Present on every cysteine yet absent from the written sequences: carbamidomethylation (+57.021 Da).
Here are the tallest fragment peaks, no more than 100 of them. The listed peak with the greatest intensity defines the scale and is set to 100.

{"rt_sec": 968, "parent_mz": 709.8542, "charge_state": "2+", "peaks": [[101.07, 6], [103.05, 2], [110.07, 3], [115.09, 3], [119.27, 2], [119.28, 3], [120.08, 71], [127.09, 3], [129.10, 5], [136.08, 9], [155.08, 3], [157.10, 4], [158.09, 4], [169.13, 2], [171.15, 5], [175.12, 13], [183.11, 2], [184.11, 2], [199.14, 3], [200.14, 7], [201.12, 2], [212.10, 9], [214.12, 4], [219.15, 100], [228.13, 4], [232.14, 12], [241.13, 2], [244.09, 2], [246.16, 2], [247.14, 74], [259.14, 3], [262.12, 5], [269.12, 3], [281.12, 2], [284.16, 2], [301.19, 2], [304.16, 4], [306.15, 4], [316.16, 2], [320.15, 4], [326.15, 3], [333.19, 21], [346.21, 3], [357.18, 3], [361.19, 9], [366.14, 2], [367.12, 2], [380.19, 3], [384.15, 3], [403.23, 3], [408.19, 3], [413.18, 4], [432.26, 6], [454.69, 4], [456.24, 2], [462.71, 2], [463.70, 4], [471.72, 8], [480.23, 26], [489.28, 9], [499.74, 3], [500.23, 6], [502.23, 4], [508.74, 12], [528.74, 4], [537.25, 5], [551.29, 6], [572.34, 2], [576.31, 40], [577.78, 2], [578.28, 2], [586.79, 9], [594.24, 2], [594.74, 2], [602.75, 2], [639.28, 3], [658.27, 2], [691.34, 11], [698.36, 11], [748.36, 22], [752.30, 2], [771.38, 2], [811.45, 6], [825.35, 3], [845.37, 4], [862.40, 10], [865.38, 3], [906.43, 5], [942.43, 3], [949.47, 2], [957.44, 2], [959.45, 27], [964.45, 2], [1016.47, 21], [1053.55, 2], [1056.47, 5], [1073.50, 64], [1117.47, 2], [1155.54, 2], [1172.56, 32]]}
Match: FVVGGPNGDSGVTGR (0.99)
Mods: none
Formula: C60H95N19O21
Matched intensity: 80%
Backbone bonds with an ion: 13 of 14
Species: Coprothermobacter proteolyticus
Measured neutral mass: 1417.694 Da
Stretches of unproven order: F1-V2
Peak identities:
219.15: a2
247.14: b2
120.08: Imm-F
1073.50: y12
576.31: y6
1172.56: y13
959.45: y10
480.23: y10^2
748.36: y8
1016.47: y11
333.19: y3
175.12: y1
508.74: y11^2
232.14: y2
691.34: y7
862.40: y9
586.79: y13^2
212.10: internal PN
489.28: y5
471.72: y10-NH3^2
500.23: y11-NH3^2
432.26: y4
171.15: internal VV-CO
537.25: y12^2
1056.47: y12-NH3
129.10: internal VG-CO
528.74: y12-NH3^2
157.10: internal VG
214.12: internal VGG
158.09: y1-NH3
845.37: y9-NH3
346.21: b3
127.09: internal GP-CO
155.08: internal GP
326.15: internal GGPN
384.15: internal PNGD
403.23: b4
269.12: internal GPN
499.74: y11-H2O^2
199.14: internal VV
942.43: y10-NH3
183.11: internal VT-H2O
184.11: internal PN-CO
1155.54: y13-NH3
316.16: y3-NH3
578.28: y13-NH3^2
201.12: internal VT
577.78: y13-H2O^2

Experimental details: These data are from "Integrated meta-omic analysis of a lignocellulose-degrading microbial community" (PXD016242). Sample details: organism: SEM1b microbial consortium (Ruminiclostridium thermocellum, Coprothermobacter proteolyticus, Methanothermobacter thermautotrophicus and others); material: cells from culture; medium: spruce cellulose medium; time: 13 h. Proteolysis was carried out with trypsin. Acquisition: HCD on Q Exactive.